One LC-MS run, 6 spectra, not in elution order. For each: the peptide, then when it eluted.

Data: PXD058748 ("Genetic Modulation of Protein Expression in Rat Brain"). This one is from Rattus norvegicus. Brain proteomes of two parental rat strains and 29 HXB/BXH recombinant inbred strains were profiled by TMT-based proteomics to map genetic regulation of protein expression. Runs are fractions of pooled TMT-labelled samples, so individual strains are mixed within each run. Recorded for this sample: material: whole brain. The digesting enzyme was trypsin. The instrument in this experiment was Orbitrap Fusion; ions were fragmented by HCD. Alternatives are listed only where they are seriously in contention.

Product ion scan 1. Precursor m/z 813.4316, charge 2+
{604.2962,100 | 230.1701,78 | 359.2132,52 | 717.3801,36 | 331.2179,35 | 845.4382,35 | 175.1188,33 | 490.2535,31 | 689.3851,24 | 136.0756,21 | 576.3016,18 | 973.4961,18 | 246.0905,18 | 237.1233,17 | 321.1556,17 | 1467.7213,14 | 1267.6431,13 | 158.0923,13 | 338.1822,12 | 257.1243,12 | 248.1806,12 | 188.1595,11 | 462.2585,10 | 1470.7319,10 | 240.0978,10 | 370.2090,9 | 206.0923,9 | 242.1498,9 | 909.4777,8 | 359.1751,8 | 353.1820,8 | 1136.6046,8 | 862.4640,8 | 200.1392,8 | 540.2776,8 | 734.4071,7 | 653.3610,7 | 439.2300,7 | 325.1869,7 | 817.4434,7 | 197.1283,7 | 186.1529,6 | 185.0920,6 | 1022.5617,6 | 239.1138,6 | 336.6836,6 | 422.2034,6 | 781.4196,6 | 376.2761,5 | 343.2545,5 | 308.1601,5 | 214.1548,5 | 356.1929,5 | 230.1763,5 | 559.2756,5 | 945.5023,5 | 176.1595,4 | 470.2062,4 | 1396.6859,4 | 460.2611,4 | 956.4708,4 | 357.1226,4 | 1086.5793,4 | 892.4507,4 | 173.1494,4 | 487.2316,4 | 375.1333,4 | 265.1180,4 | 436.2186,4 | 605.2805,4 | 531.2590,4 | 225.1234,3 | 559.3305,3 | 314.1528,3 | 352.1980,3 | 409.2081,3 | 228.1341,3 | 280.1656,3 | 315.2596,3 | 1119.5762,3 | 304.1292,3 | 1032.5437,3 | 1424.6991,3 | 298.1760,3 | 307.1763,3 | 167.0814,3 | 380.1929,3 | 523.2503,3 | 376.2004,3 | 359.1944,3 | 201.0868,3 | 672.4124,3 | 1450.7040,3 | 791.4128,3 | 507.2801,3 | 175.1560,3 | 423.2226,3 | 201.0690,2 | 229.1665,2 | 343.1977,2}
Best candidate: [+229.1629]-EMNIQQLTTYR
ID confidence: high
Ion assignments:
* 136.0756 = Y immonium
* 158.0923 = y1-NH3
* 175.1188 = y1
* 200.1392 = int(NI-CO)
* 214.1548 = int(IQ-CO)
* 228.1341 = int(NI)
* 230.1701 = tag ion
* 237.1233 = int(TY-CO)
* 242.1498 = int(IQ)
* 246.0905 = int(MN)
* 257.1243 = int(QQ)
* 265.1180 = int(TY)
* 321.1556 = y2-NH3
* 325.1869 = int(QLT-H2O)
* 331.2179 = a1
* 338.1822 = y2
* 343.1977 = int(QLT)
* 356.1929 = int(NIQ)
* 359.1751 = int(MNI)
* 359.2132 = b1
* 370.2090 = int(IQQ)
* 422.2034 = y3-NH3
* 439.2300 = y3
* 462.2585 = a2
* 487.2316 = int(MNIQ)
* 490.2535 = b2
* 523.2503 = y4-NH3
* 540.2776 = y4
* 576.3016 = a3
* 604.2962 = b3
* 653.3610 = y5
* 689.3851 = a4
* 717.3801 = b4
* 781.4196 = y6
* 817.4434 = a5
* 845.4382 = b5
* 892.4507 = y7-NH3
* 909.4777 = y7
* 945.5023 = a6
* 956.4708 = b6-NH3
* 973.4961 = b6
* 1022.5617 = y8
* 1086.5793 = b7
* 1119.5762 = y9-NH3
* 1136.6046 = y9
* 1267.6431 = y10
Elution time: 38.5 minutes

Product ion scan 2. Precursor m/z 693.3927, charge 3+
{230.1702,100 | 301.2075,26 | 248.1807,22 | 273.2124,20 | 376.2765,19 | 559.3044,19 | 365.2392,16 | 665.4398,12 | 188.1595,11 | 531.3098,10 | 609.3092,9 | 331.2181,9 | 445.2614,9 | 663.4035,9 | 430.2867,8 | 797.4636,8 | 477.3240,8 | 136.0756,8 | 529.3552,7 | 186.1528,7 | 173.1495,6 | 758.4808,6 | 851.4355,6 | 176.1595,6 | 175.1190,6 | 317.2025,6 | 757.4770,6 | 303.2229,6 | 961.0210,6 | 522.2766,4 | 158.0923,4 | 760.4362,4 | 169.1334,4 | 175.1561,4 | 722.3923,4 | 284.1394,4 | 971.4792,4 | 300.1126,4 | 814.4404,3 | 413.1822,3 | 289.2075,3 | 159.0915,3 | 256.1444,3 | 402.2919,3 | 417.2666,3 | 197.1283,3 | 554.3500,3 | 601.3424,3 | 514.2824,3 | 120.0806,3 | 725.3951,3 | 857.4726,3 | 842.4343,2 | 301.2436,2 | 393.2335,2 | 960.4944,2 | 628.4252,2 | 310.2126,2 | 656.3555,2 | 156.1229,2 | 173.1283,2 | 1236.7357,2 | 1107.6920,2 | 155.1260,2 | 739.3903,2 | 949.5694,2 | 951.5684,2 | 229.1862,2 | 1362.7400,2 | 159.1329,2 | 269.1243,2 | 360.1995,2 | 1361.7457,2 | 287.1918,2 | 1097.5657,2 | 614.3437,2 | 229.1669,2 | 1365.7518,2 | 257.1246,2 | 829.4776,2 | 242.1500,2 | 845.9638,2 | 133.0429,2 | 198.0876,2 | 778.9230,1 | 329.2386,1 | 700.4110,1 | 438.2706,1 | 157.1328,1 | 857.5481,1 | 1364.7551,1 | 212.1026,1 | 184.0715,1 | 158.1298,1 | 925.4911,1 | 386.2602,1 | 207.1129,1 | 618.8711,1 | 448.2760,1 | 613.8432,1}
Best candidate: [+229.1629]-TNNPWESK[+229.1629]WTK[+229.1629]
ID confidence: high
Ion assignments:
* 159.0915 = W immonium
* 230.1702 = tag ion
* 303.2229 = a1
* 331.2181 = b1
* 376.2765 = y1
* 413.1822 = int(PWE)
* 417.2666 = a2
* 445.2614 = b2
* 477.3240 = y2
* 531.3098 = a3
* 554.3500 = y5++
* 559.3044 = b3
* 618.8711 = y6++
* 656.3555 = b4
* 663.4035 = y3
* 760.4362 = y8++
* 814.4404 = a5
* 842.4343 = b5
* 857.4726 = int(PWESK[+229.1629])
* 971.4792 = b6
* 1107.6920 = y5
* 1236.7357 = y6
Another precursor seems to contribute: [+229.1629]-YESLELC[+57.0215]RPVLQQGR, charge 3, m/z 693.04; its peaks: y1 175.1190, y3 360.1995, b2 522.2766, y5 601.3424, b3 609.3092, y6 700.4110, b4 722.3923, y7 797.4636, b5 851.4355
Elution time: 34.2 minutes

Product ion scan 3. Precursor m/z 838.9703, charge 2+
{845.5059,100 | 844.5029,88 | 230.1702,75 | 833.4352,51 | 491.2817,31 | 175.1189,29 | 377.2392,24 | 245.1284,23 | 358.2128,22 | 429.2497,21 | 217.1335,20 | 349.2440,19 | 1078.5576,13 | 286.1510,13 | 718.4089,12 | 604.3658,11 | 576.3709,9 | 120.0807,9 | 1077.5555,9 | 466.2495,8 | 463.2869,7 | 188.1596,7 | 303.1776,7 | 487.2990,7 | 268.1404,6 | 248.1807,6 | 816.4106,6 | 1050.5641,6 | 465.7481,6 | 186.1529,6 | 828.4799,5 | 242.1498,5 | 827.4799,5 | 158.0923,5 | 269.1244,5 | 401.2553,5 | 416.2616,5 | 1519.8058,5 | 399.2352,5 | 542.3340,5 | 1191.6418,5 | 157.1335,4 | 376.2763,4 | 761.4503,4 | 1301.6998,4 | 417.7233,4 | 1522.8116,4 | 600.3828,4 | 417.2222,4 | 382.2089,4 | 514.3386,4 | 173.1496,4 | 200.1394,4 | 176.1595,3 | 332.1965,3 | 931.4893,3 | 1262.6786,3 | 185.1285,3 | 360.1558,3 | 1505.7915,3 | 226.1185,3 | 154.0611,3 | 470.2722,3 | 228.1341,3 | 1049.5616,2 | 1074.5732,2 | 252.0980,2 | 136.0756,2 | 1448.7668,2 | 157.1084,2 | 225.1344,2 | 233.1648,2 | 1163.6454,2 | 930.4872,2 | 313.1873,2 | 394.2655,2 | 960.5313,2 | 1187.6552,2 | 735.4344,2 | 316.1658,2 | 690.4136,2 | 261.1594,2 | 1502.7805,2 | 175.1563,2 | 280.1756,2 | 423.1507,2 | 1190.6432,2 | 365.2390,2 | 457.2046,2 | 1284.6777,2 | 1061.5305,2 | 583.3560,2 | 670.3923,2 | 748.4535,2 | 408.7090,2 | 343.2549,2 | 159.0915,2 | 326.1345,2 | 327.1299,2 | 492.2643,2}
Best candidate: [+229.1629]-FNLNDPFLALQR
ID confidence: high
Ion assignments:
* 120.0807 = F immonium
* 157.1084 = y1-H2O
* 157.1335 = int(LA-CO)
* 158.0923 = y1-NH3
* 175.1189 = y1
* 185.1285 = int(LA)
* 200.1394 = int(NL-CO)
* 217.1335 = int(PF-CO)
* 228.1341 = int(NL)
* 230.1702 = tag ion
* 233.1648 = int(FL-CO)
* 242.1498 = int(LQ)
* 245.1284 = int(PF)
* 261.1594 = int(FL)
* 286.1510 = y2-NH3
* 303.1776 = y2
* 313.1873 = int(ALQ)
* 327.1299 = int(NDP)
* 332.1965 = int(FLA)
* 349.2440 = a1
* 358.2128 = int(PFL)
* 360.1558 = int(DPF)
* 377.2392 = b1
* 399.2352 = y3-NH3
* 416.2616 = y3
* 429.2497 = int(PFLA)
* 457.2046 = int(NLND)
* 463.2869 = a2
* 470.2722 = y4-NH3
* 487.2990 = y4
* 491.2817 = b2
* 542.3340 = int(PFLAL)
* 576.3709 = a3
* 583.3560 = y5-NH3
* 600.3828 = y5
* 604.3658 = b3
* 670.3923 = int(PFLALQ)
* 690.4136 = a4
* 718.4089 = b4
* 816.4106 = b5-NH3
* 827.4799 = y7-NH3
* 828.4799 = y7-NH3 iso1
* 833.4352 = b5
* 844.5029 = y7
* 930.4872 = b6
* 1049.5616 = a7
* 1077.5555 = b7
* 1190.6432 = b8
Elution time: 57.3 minutes

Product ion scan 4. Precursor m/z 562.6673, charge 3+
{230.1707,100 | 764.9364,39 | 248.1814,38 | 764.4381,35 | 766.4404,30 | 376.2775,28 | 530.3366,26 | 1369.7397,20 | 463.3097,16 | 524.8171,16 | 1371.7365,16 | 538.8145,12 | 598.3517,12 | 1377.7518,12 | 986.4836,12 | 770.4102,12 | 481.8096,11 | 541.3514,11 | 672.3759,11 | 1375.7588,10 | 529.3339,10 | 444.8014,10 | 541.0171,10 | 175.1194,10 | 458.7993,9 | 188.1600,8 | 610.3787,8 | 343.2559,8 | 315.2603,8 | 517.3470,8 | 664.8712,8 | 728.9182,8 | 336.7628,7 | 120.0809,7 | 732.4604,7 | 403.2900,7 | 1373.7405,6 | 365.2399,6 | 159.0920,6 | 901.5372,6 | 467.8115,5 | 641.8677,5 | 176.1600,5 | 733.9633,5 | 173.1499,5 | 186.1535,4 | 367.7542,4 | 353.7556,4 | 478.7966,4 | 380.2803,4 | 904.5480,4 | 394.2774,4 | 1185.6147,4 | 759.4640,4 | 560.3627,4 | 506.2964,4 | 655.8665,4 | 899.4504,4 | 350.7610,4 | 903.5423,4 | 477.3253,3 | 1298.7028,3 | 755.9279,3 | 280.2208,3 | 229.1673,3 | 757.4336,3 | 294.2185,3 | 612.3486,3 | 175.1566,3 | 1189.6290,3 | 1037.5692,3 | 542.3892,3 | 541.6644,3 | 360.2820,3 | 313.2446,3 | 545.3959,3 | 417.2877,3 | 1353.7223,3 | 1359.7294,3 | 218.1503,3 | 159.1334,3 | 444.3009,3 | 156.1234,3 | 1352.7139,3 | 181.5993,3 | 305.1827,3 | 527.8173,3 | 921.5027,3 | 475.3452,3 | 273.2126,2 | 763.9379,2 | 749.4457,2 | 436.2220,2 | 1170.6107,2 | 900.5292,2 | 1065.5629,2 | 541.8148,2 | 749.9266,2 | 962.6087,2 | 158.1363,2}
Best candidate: [+229.1629]-LK[+229.1629]SEC[+57.0215]FSK[+229.1629]
ID confidence: high
Ion assignments:
* 120.0809 = F immonium
* 230.1707 = tag ion
* 315.2603 = a1
* 343.2559 = b1
* 350.7610 = b2++
* 376.2775 = y1
* 394.2774 = b3++
* 458.7993 = b4++
* 463.3097 = y2
* 538.8145 = b5++
* 610.3787 = y3
* 612.3486 = b6++
* 655.8665 = b7++
* 672.3759 = y7++
* 770.4102 = y4
* 899.4504 = y5
* 986.4836 = y6
Elution time: 25.2 minutes

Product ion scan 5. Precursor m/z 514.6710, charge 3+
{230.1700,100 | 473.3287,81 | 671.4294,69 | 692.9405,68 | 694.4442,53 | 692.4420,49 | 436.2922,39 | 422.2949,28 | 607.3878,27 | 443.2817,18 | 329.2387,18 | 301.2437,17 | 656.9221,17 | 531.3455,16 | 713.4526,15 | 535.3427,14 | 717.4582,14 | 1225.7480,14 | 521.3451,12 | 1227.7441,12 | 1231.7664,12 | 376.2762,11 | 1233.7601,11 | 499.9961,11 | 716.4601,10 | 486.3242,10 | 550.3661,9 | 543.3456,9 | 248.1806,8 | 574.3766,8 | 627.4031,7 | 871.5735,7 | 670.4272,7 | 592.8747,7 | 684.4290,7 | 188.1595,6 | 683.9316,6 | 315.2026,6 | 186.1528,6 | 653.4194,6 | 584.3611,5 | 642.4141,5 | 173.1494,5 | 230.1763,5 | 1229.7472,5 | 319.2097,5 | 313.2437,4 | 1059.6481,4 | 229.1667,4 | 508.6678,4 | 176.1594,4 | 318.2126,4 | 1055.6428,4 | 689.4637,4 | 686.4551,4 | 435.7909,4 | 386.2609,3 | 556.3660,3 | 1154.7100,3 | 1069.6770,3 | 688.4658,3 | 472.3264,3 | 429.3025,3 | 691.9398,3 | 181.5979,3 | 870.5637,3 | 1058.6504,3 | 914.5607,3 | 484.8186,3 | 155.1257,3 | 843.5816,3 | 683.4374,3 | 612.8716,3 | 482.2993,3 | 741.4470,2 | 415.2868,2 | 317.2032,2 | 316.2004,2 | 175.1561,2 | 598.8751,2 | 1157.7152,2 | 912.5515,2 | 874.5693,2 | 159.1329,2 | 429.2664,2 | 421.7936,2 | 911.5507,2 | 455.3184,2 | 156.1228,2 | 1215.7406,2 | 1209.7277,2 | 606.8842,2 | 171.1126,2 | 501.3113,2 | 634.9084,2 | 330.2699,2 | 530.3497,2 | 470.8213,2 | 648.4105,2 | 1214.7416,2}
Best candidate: [+229.1629]-VNAK[+229.1629]PTPK[+229.1629]
ID confidence: high
Ion assignments:
* 230.1700 = tag ion
* 301.2437 = a1
* 329.2387 = b1
* 376.2762 = y1
* 415.2868 = a2
* 436.2922 = b4++
* 443.2817 = b2
* 455.3184 = y2-H2O
* 473.3287 = y2
* 484.8186 = b5++
* 486.3242 = a3
* 508.6678 = prec-H2O+++
* 535.3427 = b6++
* 543.3456 = int(NAK[+229.1629])
* 550.3661 = y6++
* 556.3660 = y3-H2O
* 574.3766 = y3
* 598.8751 = y7-NH3++
* 607.3878 = y7++
* 627.4031 = int(AK[+229.1629]PT)
* 653.4194 = y4-H2O
* 671.4294 = y4
* 843.5816 = a4
* 871.5735 = b4
* 1069.6770 = b6
Elution time: 16.2 minutes

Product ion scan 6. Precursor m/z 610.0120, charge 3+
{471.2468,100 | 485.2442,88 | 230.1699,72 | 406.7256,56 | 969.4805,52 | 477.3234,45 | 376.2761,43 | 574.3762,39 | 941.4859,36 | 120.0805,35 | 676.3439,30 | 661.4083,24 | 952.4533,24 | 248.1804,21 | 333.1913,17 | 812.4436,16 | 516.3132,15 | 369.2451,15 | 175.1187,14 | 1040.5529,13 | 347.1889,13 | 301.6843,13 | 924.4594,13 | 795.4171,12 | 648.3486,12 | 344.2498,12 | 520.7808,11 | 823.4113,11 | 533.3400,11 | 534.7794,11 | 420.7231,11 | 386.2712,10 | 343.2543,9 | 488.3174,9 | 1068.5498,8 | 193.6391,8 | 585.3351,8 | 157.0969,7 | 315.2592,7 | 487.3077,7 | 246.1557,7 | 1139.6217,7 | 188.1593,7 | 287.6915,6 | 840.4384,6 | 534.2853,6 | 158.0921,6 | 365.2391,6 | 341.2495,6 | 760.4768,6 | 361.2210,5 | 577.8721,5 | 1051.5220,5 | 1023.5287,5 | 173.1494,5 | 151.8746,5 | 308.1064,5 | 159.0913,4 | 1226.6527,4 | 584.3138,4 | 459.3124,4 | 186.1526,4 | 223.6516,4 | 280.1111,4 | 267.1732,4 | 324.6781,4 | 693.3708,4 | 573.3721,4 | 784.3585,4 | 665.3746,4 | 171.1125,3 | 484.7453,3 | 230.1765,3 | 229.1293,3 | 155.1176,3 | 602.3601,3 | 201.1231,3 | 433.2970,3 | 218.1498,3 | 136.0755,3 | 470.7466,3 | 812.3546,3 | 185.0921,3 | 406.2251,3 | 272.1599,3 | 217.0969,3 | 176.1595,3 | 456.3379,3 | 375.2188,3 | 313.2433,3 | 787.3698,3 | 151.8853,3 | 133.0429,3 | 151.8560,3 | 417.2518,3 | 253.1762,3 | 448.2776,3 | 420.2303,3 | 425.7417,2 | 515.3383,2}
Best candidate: [+229.1629]-RFC[+57.0215]FEVVSPTK[+229.1629]
ID confidence: high
Ion assignments:
* 120.0805 = F immonium
* 133.0429 = C(cam) immonium
* 157.0969 = int(SP-CO)
* 185.0921 = int(SP)
* 193.6391 = b1++
* 230.1699 = tag ion
* 267.1732 = b2++
* 280.1111 = int(FC[+57.0215]-CO)
* 287.6915 = y3++
* 308.1064 = int(FC[+57.0215])
* 347.1889 = b3++
* 376.2761 = y1
* 386.2712 = b1
* 420.7231 = b4++
* 459.3124 = y2-H2O
* 477.3234 = y2
* 485.2442 = b5++
* 516.3132 = b2-NH3
* 533.3400 = b2
* 534.7794 = b6++
* 574.3762 = y3
* 584.3138 = b7++
* 648.3486 = y9++
* 661.4083 = y4
* 665.3746 = a3
* 693.3708 = b3
* 760.4768 = y5
* 812.4436 = a4
* 823.4113 = b4-NH3
* 840.4384 = b4
* 941.4859 = a5
* 952.4533 = b5-NH3
* 969.4805 = b5
* 1040.5529 = a6
* 1051.5220 = b6-NH3
* 1068.5498 = b6
Elution time: 35.6 minutes